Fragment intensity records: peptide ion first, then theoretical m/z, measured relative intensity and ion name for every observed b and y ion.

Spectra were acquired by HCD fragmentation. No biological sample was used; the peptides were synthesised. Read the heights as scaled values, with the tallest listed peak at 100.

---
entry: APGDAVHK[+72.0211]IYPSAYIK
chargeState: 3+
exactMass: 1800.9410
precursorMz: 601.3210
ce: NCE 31
mz: [147.113, 169.097, 226.119, 260.197, 291.168, 324.659, 339.695, 341.146, 421.226, 423.260, 424.717, 481.259, 581.329, 611.317, 646.356, 648.310, 654.833, 678.382, 695.890, 788.922, 817.433, 828.425, 841.445, 848.426, 865.959, 954.529, 961.510, 1124.573, 1154.646, 1291.704]
intensity: [72, 30, 19, 50, 2, 6, 10, 6, 6, 23, 30, 5, 2, 7, 26, 1, 5, 59, 6, 12, 100, 13, 36, 9, 21, 14, 27, 3, 29, 1]
ion: ["y1", "b2", "b3", "y2", "y5 2+", "b7 2+", "y6 2+", "b4", "y7 2+", "y3", "b8 2+", "b9 2+", "y5", "b11 2+", "y10 2+", "b7", "b12 2+", "y6", "y11 2+", "y13 2+", "y14 2+", "b15 2+", "y7", "b8", "y15 2+", "y8", "b9", "b10", "y9", "y10"]

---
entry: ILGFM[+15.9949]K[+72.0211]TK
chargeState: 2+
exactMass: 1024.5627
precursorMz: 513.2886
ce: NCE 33
mz: [147.113, 227.175, 248.160, 284.197, 371.694, 448.277, 456.747, 595.312, 742.380, 799.402, 912.486]
intensity: [6, 17, 5, 4, 5, 15, 10, 12, 9, 100, 26]
ion: ["y1", "b2", "y2", "b3", "y5 2+", "y3", "y7 2+", "y4", "y5", "y6", "y7"]

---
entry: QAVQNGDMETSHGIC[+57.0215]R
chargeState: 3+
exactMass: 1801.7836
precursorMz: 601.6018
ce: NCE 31
mz: [175.119, 200.103, 253.131, 299.171, 321.661, 335.150, 365.177, 415.701, 427.230, 448.234, 480.222, 505.255, 541.273, 545.742, 603.255, 631.766, 642.314, 678.286, 688.788, 729.346, 752.817, 802.351, 830.394, 837.870, 844.362, 959.436, 1090.477, 1205.504, 1262.525, 1376.568]
intensity: [100, 47, 1, 37, 18, 21, 11, 24, 7, 7, 25, 51, 35, 58, 8, 18, 43, 22, 40, 48, 7, 12, 54, 2, 2, 25, 20, 1, 7, 14]
ion: ["y1", "b2", "y4 2+", "b3", "y5 2+", "y2", "y6 2+", "y7 2+", "b4", "y3", "y8 2+", "y4", "b5", "y9 2+", "y10 2+", "y11 2+", "y5", "b13 2+", "y12 2+", "y6", "y13 2+", "y14 2+", "y7", "y15 2+", "b8", "y8", "y9", "y10", "y11", "y12"]

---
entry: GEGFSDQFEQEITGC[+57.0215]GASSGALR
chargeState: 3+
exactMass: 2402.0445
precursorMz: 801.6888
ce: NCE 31
mz: [175.119, 187.071, 244.093, 288.203, 295.666, 359.240, 391.161, 416.262, 439.711, 478.193, 503.294, 518.746, 575.288, 590.326, 593.220, 661.363, 718.384, 721.279, 878.415, 935.436, 963.437, 997.390, 1036.484, 1125.448, 1149.568, 1173.519, 1254.491, 1367.575]
intensity: [100, 5, 29, 24, 3, 7, 2, 28, 1, 1, 12, 8, 5, 46, 9, 20, 52, 8, 35, 68, 2, 1, 67, 6, 13, 2, 23, 2]
ion: ["y1", "b2", "b3", "y2", "y6 2+", "y3", "b4", "y4", "y9 2+", "b5", "y5", "y11 2+", "y12 2+", "y6", "b6", "y7", "y8", "b7", "y9", "y10", "y18 2+", "b9", "y11", "b10", "y12", "y22 2+", "b11", "b12"]

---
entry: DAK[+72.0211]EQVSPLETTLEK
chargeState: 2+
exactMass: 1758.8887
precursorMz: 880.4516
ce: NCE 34
mz: [147.113, 187.071, 276.155, 387.187, 389.239, 490.287, 516.230, 591.335, 644.289, 720.377, 743.357, 830.389, 833.461, 930.514, 1017.546, 1116.615, 1244.673, 1373.716]
intensity: [8, 7, 8, 100, 7, 14, 16, 23, 6, 13, 6, 2, 3, 54, 82, 35, 18, 24]
ion: ["y1", "b2", "y2", "b3", "y3", "y4", "b4", "y5", "b5", "y6", "b6", "b7", "y7", "y8", "y9", "y10", "y11", "y12"]

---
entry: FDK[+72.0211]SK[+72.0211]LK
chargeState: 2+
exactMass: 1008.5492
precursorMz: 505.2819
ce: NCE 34
mz: [147.113, 260.197, 263.103, 374.234, 431.748, 460.313, 463.219, 547.345, 550.251, 747.461, 750.367, 862.488]
intensity: [19, 19, 14, 13, 4, 24, 14, 76, 2, 76, 1, 100]
ion: ["y1", "y2", "b2", "y5 2+", "y6 2+", "y3", "b3", "y4", "b4", "y5", "b5", "y6"]

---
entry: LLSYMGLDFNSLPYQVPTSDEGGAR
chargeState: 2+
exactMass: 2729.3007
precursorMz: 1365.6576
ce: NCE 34
mz: [175.119, 227.175, 246.156, 314.207, 360.199, 489.242, 604.269, 691.301, 792.348, 889.401, 988.469, 1116.528, 1376.644, 1489.728, 1576.760, 1690.803, 1837.871]
intensity: [23, 9, 4, 9, 21, 47, 5, 6, 5, 100, 27, 8, 98, 10, 12, 9, 5]
ion: ["y1", "b2", "y2", "b3", "y4", "y5", "y6", "y7", "y8", "y9", "y10", "y11", "y13", "y14", "y15", "y16", "y17"]

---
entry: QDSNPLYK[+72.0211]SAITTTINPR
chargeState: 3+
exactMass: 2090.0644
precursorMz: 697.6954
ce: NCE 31
mz: [175.119, 244.093, 272.172, 331.125, 351.201, 386.215, 401.725, 445.168, 458.267, 499.299, 509.746, 542.221, 600.346, 645.322, 655.305, 701.394, 718.891, 802.442, 818.368, 915.526, 986.563, 1018.484, 1073.595, 1105.516, 1176.553, 1273.711, 1436.774]
intensity: [33, 14, 26, 6, 1, 9, 2, 13, 2, 13, 9, 9, 30, 1, 25, 54, 1, 100, 17, 42, 10, 13, 47, 5, 3, 1, 4]
ion: ["y1", "b2", "y2", "b3", "y6 2+", "y3", "y7 2+", "b4", "y8 2+", "y4", "b8 2+", "b5", "y5", "b11 2+", "b6", "y6", "y12 2+", "y7", "b7", "y8", "y9", "b8", "y10", "b9", "b10", "y11", "y12"]

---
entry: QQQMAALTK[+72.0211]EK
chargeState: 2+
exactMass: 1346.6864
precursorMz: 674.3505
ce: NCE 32
mz: [147.113, 257.124, 276.155, 385.183, 416.742, 476.271, 482.263, 577.319, 587.261, 658.298, 690.403, 761.440, 771.382, 832.477, 963.518, 1091.577, 1201.588, 1219.635]
intensity: [30, 53, 26, 14, 2, 43, 10, 71, 7, 2, 45, 100, 2, 96, 53, 33, 2, 3]
ion: ["y1", "b2", "y2", "b3", "y7 2+", "y3", "y8 2+", "y4", "b5", "b6", "y5", "y6", "b7", "y7", "y8", "y9", "b10", "y10"]

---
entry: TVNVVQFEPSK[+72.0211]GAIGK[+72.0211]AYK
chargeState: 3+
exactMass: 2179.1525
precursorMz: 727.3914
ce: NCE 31
mz: [147.113, 201.123, 291.168, 310.176, 315.166, 376.221, 381.213, 411.740, 414.235, 440.250, 513.303, 540.308, 581.329, 583.824, 632.351, 638.351, 641.362, 679.851, 751.435, 770.406, 788.430, 834.436, 879.493, 900.481, 917.473, 933.504, 1014.525, 1079.609, 1101.557, 1166.642, 1263.694, 1301.674, 1392.737, 1539.805]
intensity: [50, 100, 1, 20, 75, 20, 22, 4, 64, 2, 29, 4, 6, 1, 28, 66, 12, 5, 25, 10, 4, 2, 89, 18, 5, 7, 13, 15, 9, 11, 25, 2, 1, 5]
ion: ["y1", "b2", "y4 2+", "y2", "b3", "y6 2+", "y3", "y7 2+", "b4", "y8 2+", "b5", "y9 2+", "y4", "y10 2+", "y11 2+", "y5", "b6", "b12 2+", "y6", "y13 2+", "b7", "y14 2+", "y8", "b16 2+", "b8", "y16 2+", "b9", "y9", "b10", "y10", "y11", "b11", "y12", "y13"]

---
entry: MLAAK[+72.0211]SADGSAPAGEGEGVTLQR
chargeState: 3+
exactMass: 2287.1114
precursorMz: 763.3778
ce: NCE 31
mz: [175.119, 208.634, 245.132, 303.178, 316.169, 387.206, 416.262, 430.235, 459.223, 502.740, 517.309, 523.267, 538.258, 558.786, 587.322, 607.312, 616.378, 622.303, 642.831, 650.814, 673.399, 743.846, 745.391, 802.442, 808.367, 851.406, 859.463, 917.440, 988.506, 1004.472, 1022.501, 1045.527, 1057.507, 1075.509, 1116.564, 1172.562, 1213.617, 1243.599, 1284.654, 1371.686, 1428.708, 1429.663, 1672.748]
intensity: [37, 1, 25, 18, 21, 16, 22, 6, 5, 2, 54, 3, 2, 1, 24, 100, 19, 3, 6, 1, 77, 1, 11, 19, 1, 1, 74, 8, 25, 5, 1, 52, 23, 18, 27, 1, 56, 1, 2, 1, 1, 1, 1]
ion: ["y1", "y3 2+", "b2", "y2", "b3", "b4", "y3", "y8 2+", "b9 2+", "b10 2+", "y4", "y10 2+", "b11 2+", "y11 2+", "b5", "y12 2+", "y5", "b13 2+", "y13 2+", "b14 2+", "y6", "b16 2+", "b7", "y7", "b17 2+", "y18 2+", "y8", "b9", "y9", "b10", "y21 2+", "y10", "b22 2+", "b11", "y11", "b12", "y12", "b13", "y13", "y14", "y15", "b15", "b18"]

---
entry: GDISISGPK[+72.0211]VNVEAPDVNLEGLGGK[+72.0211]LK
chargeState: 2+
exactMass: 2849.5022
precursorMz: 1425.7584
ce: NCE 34
mz: [373.172, 517.334, 574.356, 744.461, 873.504, 986.588, 1100.631, 1411.779, 1611.859]
intensity: [37, 32, 88, 100, 28, 34, 45, 84, 28]
ion: ["b4", "y4", "y5", "y7", "y8", "y9", "y10", "y13", "y15"]

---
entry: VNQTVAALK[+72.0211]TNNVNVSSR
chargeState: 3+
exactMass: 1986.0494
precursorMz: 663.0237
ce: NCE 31
mz: [175.119, 214.119, 224.629, 262.151, 281.651, 342.177, 349.183, 443.225, 445.228, 448.251, 495.752, 542.293, 562.294, 595.810, 613.330, 652.352, 661.363, 663.854, 684.367, 723.389, 775.406, 797.452, 823.447, 863.460, 889.449, 906.976, 990.496, 997.568, 1190.612, 1303.696, 1326.701, 1374.734, 1445.771]
intensity: [19, 41, 1, 11, 1, 18, 62, 21, 3, 22, 1, 14, 100, 12, 9, 4, 35, 5, 11, 1, 33, 11, 1, 2, 40, 1, 81, 1, 18, 3, 1, 3, 1]
ion: ["y1", "b2", "y4 2+", "y2", "y5 2+", "b3", "y3", "b4", "y8 2+", "y4", "y9 2+", "b5", "y5", "y10 2+", "b6", "y11 2+", "y6", "b12 2+", "b7", "y13 2+", "y7", "b8", "y15 2+", "b16 2+", "y8", "b17 2+", "y9", "b9", "y10", "y11", "b12", "y12", "y13"]

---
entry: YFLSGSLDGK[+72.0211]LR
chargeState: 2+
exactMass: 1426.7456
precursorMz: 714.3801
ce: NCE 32
mz: [175.119, 288.203, 311.139, 424.223, 488.319, 545.341, 559.314, 568.277, 570.782, 660.367, 773.452, 860.484, 917.505, 940.441, 1004.537, 1117.621, 1264.690]
intensity: [39, 5, 81, 6, 1, 42, 1, 6, 1, 18, 11, 26, 34, 2, 100, 48, 3]
ion: ["y1", "y2", "b2", "b3", "y3", "y4", "y10 2+", "b5", "b10 2+", "y5", "y6", "y7", "y8", "b9", "y9", "y10", "y11"]